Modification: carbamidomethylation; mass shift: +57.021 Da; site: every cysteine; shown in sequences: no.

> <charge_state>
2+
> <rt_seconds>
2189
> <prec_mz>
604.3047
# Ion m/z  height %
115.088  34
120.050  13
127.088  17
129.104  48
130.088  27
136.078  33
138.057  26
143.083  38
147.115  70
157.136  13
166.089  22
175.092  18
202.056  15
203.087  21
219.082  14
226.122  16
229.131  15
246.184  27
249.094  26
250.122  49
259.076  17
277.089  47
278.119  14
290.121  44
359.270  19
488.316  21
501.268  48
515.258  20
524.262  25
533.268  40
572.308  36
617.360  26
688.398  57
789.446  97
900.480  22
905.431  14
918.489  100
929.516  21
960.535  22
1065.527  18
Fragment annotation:
918.49: y8
789.45: y7
147.12: y1
688.40: y6
501.27: y9-CH4SO^2
129.10: y1-H2O
277.09: M(ox)E internal
290.12: b3
533.27: y9^2
143.08: b2
572.31: p-CH4SO^2
115.09: a2
246.18: y2
130.09: y1-NH3
249.09: M(ox)E-CO internal
617.36: y5
524.26: y9-H2O^2
900.48: y8-H2O
488.32: y4
359.27: y3
1065.53: y9
259.08: M(ox)E-H2O internal
226.12: b3-CH4SO
219.08: AM(ox) internal
First choice: AAM(ox)ETAEELVK [firm]
Modifications: oxidation on M3
Chemical formula: C50H86N12O20S
Theoretical neutral mass: 1206.5802 Da
Share of listed intensity explained: 73%
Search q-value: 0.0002
From protein: DEAD-box ATP-dependent RNA helicase CshA (cshA, A0AAW9JPV5)
Species: Carnobacterium maltaromaticum

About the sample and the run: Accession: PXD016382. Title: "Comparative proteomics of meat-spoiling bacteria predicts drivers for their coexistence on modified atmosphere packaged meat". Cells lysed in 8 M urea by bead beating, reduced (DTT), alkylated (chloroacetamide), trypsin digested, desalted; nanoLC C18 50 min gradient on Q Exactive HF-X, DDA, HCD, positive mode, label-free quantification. Sample details: material: bacterial cells; medium: meat simulation medium; time: exponential growth phase. Cleaved with trypsin. Fragmentation: HCD; instrument: Q Exactive HF-X.